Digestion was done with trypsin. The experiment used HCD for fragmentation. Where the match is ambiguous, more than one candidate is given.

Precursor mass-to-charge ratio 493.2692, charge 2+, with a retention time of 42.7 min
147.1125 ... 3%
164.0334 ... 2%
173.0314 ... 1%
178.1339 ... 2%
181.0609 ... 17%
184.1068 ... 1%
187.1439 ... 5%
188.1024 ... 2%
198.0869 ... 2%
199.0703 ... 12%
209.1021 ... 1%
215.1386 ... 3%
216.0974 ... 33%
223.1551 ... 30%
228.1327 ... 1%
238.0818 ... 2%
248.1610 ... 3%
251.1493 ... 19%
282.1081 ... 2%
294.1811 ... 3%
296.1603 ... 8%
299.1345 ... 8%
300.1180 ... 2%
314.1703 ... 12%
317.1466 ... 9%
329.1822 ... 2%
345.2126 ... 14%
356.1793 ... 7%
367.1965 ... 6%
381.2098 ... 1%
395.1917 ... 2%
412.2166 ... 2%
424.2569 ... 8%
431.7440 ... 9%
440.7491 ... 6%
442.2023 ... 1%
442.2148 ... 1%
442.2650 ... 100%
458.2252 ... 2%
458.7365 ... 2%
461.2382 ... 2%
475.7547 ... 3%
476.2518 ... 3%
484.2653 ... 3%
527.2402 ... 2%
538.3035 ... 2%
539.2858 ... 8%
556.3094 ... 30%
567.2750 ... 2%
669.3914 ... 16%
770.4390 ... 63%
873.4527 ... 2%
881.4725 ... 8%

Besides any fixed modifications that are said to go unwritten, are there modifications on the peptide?
No, there is none to report.

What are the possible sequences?
- SQTINPPTK (prob. 99%)

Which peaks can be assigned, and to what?
147.1125 (y(1)), 187.1439 (int TI-CO), 188.1024 (a(2)), 198.0869 (b(2)-H2O), 199.0703 (b(2)-NH3), 215.1386 (int TI), 216.0974 (b(2)), 228.1327 (int IN), 248.1610 (y(2)), 296.1603 (int PPT), 299.1345 (b(3)-H2O), 300.1180 (b(3)-NH3), 317.1466 (b(3)), 329.1822 (int TIN), 345.2126 (y(3)), 412.2166 (b(4)-H2O), 424.2569 (y(4)-H2O), 440.7491 (y(8)-H2O 2+), 442.2650 (y(4)), 484.2653 (p-H2O 2+), 527.2402 (b(5)-NH3), 539.2858 (y(5)-NH3), 556.3094 (y(5)), 669.3914 (y(6)), 770.4390 (y(7)), 881.4725 (y(8)-NH3)

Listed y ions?
y1, y2, y3, y4, y5, y6 and y7.